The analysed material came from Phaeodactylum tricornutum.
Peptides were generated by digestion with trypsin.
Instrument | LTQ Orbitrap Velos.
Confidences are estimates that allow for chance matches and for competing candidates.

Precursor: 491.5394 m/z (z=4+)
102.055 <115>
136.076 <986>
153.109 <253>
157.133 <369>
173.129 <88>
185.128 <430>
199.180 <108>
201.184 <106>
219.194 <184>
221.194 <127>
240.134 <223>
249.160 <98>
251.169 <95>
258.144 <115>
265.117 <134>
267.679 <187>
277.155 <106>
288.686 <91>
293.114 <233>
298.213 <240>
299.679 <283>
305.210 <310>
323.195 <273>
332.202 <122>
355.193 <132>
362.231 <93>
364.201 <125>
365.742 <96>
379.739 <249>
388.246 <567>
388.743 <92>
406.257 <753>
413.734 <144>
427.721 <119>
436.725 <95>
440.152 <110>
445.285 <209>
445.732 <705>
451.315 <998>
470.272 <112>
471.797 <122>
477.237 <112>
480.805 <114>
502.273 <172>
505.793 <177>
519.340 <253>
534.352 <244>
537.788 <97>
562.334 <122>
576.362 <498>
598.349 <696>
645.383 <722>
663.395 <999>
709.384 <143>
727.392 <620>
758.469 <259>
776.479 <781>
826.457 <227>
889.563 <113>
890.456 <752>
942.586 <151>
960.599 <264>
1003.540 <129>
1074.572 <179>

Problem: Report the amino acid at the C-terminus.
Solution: K = lysine.

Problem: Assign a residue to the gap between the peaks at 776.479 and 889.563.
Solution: Taking the difference yields 113.084, in agreement with leucine or isoleucine (L/I), residue mass 113.084.

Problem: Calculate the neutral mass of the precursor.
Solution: 1962.128 Da = 4 × (m/z − 1.00728).

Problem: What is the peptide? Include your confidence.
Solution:
1) [iTRAQ8plex]-TLGSLIAIYEM[Oxidation]K[iTRAQ8plex] [0.99]

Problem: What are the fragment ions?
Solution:
451.32,y1
598.35,y2
299.68,y2(2+)
727.39,y3
364.20,y3(2+)
890.46,y4
445.73,y4(2+)
1003.54,y5
502.27,y5(2+)
1074.57,y6
537.79,y6(2+)
406.26,b1
519.34,b2
576.36,b3
663.40,b4
776.48,b5
889.56,b6
960.60,b7
534.35,y2-64
267.68,y2-64(2+)
709.38,y3-18
332.20,y3-64(2+)
355.19,y3-18(2+)
826.46,y4-64
413.73,y4-64(2+)
436.73,y4-18(2+)
470.27,y5-64(2+)
505.79,y6-64(2+)
645.38,b4-18
758.47,b5-18
942.59,b7-18
157.13,internal IA-28
185.13,internal IA
240.13,internal LGS-18
249.16,internal IY-28
258.14,internal LGS
265.12,internal YE-28
277.16,internal IY
293.11,internal YE
298.21,internal LIA
102.06,immonium E
136.08,immonium Y
305.21,whole tag

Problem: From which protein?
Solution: Glucose-6-phosphate isomerase (GPI, A5XB29), residues 487 to 498.

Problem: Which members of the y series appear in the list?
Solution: y1, y2, y3, y4, y5 and y6.

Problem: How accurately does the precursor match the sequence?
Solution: The calculated value is m/z 491.5403, and the resulting error is -1.8 ppm.